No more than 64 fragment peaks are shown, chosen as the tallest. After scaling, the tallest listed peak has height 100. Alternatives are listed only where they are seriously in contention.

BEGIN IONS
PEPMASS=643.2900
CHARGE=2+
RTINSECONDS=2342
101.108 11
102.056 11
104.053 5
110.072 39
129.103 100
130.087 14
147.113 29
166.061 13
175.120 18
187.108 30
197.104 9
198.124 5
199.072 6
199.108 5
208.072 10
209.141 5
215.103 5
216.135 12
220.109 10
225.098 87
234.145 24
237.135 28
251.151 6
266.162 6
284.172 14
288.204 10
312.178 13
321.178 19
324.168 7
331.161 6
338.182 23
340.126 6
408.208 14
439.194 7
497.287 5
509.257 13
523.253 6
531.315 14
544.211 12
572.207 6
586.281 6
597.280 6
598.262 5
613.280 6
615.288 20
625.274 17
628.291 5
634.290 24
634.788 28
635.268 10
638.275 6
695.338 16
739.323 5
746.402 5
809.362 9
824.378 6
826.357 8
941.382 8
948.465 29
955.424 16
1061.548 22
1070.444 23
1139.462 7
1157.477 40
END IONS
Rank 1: KSDMEWTSSSK
Estimated confidence: near certain, 99%
Runners-up: none
PTMs: none
Chemical formula: C53H84N14O21S
Calculated monoisotopic mass: 1284.5656 Da
Explained intensity: 43%
Bond coverage: 10 of 10
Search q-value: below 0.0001
Source protein: Helicase-like transcription factor (HLTF, Q14527)
Neutral mass: 1284.565 Da
Residues the ladder does not order: none
Ion assignments:
101.108 a1
102.056 E immonium
104.053 M immonium
129.103 y1-18
130.087 y1-17
147.113 y1
198.124 b2-18
199.108 b2-17
216.135 b2
234.145 y2
321.178 y3
331.161 b3
408.208 y4
509.257 y5
634.290 prec-18(2+)
634.788 prec-18(2+)+i
695.338 y6
824.378 y7
955.424 y8
1070.444 y9
1139.462 b10
1157.477 y10
Probable co-eluting peptide: ESEDSTDFNDK, 2+, precursor 643.76. Ions: y4 523.253, y5 638.275, y6 739.323, y7 826.357, y8 941.382

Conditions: The study covers Homo sapiens and Mus musculus. Digestion enzyme: trypsin. What were the spectra measured on? Q Exactive.